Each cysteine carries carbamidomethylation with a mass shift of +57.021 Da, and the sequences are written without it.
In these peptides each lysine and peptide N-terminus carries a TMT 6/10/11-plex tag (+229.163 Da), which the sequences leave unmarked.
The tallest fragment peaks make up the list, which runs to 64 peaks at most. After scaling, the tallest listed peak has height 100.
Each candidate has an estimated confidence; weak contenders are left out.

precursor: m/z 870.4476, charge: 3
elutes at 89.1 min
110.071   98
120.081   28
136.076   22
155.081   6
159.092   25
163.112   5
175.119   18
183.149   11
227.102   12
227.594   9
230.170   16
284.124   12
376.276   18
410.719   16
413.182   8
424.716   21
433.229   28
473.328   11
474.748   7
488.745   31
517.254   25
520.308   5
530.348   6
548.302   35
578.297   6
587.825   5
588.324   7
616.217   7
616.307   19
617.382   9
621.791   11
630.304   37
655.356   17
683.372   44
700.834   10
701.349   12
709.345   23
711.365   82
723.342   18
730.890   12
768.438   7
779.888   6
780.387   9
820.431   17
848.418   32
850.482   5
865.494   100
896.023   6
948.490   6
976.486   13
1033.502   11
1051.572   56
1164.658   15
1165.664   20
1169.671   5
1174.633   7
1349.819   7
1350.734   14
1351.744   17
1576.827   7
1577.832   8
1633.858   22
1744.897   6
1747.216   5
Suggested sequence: GFNYHQGPEWLWPIGYFLR
Est. probability: 99%
Modified residues: only the fixed ones
Chemical formula: C126[13C]4H174N29[15N]O28
Intensity explained: 79%
Backbone bonds with an ion: 12 of 18
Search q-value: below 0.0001
Order not fixed by the main ion series: G1-N3, P8-E9, G15-L18
Assignments: y1 at 175.12 | y5 at 655.36 | y6 at 768.44 | y7 at 865.49 | y8 at 1051.57 | y9 at 1164.66 | y10 at 1350.73 | y12 at 1576.83 | y13 at 1633.86 | b3 at 548.30 | b4 at 711.37 | b5 at 848.42 | b5^2 at 424.72 | b6 at 976.49 | b6^2 at 488.75 | b7 at 1033.50 | b7^2 at 517.25 | b9^2 at 630.30 | b10^2 at 723.34 | b11^2 at 779.89 | y14-NH3 at 1744.90 | b9-NH3^2 at 621.79 | a3 at 520.31 | a4 at 683.37 | a5 at 820.43 | a6 at 948.49 | internal GP at 155.08 | internal PE at 227.10 | internal GPE at 284.12 | internal PEW at 413.18 | internal PIGYF at 578.30 | H immonium at 110.07 | F immonium at 120.08 | Y immonium at 136.08 | W immonium at 159.09 | intact tag at 230.17 | b11^2 iso1 at 780.39 | y9 iso1 at 1165.66 | y10 iso1 at 1351.74 | y12 iso1 at 1577.83

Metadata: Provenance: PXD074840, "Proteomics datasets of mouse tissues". The sample was prepared from Mus musculus. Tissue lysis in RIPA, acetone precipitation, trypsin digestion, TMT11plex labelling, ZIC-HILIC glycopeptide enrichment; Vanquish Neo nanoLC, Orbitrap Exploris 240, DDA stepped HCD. Sample conditions: strain: C57BL/6N; sex: male and female mixed in TMT set. The proteins underwent trypsin digestion. Fragmentation was carried out by HCD, with Orbitrap Exploris 240 as the instrument.